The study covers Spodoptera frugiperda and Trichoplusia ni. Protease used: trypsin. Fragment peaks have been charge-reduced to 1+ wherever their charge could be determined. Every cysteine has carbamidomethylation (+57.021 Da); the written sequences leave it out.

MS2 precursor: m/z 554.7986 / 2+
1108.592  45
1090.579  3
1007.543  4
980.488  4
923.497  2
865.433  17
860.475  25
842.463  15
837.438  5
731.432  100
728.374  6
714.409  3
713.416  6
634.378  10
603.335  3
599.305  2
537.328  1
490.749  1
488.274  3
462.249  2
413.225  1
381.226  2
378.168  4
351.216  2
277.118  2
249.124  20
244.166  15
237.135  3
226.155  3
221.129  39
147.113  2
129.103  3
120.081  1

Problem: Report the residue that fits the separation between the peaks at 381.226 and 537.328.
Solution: The interval measures 156.102 and matches arginine (R), residue mass 156.101.

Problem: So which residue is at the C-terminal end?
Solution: Lysine, K.

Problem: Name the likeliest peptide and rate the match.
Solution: TFEPPRHPK
ID confidence: secure, 99%

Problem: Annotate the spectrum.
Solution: 147.11 = y1 +K; 244.17 = y2 +P; 381.23 = y3 +H; 537.33 = y4 +R; 634.38 = y5 +P; 731.43 = y6 +P; 860.48 = y7 +E; 1007.54 = y8 +F; 249.12 = b2 +TF; 378.17 = b3 +E; 728.37 = b6 +PPR; 865.43 = b7 +H; 129.10 = y1-H2O; 226.16 = y2-H2O; 714.41 = y6-NH3; 842.46 = y7-H2O; 221.13 = a2; 837.44 = a7; 1108.59 = prec; 277.12 = internal FE; 351.22 = internal PPR; 488.27 = internal PPRH; 120.08 = F immonium

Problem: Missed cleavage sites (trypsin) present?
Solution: Cleavage did not occur after R6; the total is 1.

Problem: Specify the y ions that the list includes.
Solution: y1, y2, y3, y4, y5, y6, y7 and y8.